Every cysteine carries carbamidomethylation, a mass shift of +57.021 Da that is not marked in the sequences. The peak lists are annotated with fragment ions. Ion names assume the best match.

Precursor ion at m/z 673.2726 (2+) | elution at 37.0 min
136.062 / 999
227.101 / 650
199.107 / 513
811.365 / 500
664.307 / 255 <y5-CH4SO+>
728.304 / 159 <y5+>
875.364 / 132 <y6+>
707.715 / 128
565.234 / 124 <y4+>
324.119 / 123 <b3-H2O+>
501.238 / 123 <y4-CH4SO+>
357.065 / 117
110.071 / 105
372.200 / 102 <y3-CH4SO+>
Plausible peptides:
1. EDPEFYENM[Oxidation]R (0.90)
Molecular formula: C57H80N14O22S; Monoisotopic mass: 1344.5292 Da; Matched intensity: 25%; Bonds covered: 3 of 9; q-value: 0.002; Neutral mass: 1344.531 Da

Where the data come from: Sample origin: Klebsiella pneumoniae. Recorded for this sample: extract: phosphopeptide enrichment. The enzyme used for digestion was trypsin. The peptides were measured on TripleTOF 5600.